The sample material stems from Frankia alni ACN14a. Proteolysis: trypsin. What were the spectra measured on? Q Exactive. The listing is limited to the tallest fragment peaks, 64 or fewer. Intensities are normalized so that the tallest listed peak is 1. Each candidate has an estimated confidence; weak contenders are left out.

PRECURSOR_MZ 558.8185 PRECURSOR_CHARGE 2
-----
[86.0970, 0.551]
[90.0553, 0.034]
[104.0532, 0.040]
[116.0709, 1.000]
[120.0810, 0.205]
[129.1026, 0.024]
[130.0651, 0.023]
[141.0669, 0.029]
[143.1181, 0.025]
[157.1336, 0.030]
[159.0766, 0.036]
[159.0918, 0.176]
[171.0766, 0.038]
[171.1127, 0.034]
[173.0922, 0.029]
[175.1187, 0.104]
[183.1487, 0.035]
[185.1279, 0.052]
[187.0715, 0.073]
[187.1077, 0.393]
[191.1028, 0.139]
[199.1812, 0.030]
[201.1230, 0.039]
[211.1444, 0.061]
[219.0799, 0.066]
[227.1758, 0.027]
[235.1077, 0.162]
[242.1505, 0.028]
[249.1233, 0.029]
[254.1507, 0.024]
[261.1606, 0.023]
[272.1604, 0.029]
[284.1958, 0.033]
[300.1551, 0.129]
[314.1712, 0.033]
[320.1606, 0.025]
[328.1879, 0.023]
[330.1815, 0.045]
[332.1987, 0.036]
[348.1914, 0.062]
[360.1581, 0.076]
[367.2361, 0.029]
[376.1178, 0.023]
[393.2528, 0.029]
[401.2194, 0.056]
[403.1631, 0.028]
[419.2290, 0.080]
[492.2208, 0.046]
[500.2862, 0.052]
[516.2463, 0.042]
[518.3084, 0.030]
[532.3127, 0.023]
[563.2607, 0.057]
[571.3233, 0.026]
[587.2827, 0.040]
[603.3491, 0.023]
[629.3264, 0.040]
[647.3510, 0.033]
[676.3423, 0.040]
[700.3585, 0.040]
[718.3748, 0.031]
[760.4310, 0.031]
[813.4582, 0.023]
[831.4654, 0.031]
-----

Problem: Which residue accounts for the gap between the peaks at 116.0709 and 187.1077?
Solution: gap=71.0368; residue=alanine (A); residue mass=71.0371

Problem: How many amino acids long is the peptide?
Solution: It has 11 residues.

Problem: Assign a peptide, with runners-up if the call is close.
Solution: ADLLSFLAVAP [99%]

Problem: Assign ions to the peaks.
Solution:
mz,ion
116.0709,y1 +P
187.1077,y2 +A
187.0715,b2 +AD
300.1551,b3 +L
647.3510,b6 +LSF
760.4310,b7 +L
831.4654,b8 +A
629.3264,b6-H2O
813.4582,b8-H2O
159.0766,a2
272.1604,a3
143.1181,AV-CO internal
157.1336,LA-CO internal
171.1127,AV internal
185.1279,LA internal
199.1812,LL-CO internal
201.1230,LS internal
227.1758,LL internal
235.1077,SF internal
242.1505,AVA internal
261.1606,FL internal
284.1958,LAV internal
330.1815,LSF-H2O internal
332.1987,FLA internal
348.1914,LSF internal
419.2290,SFLA internal
86.0970,imm. L/I
120.0810,imm. F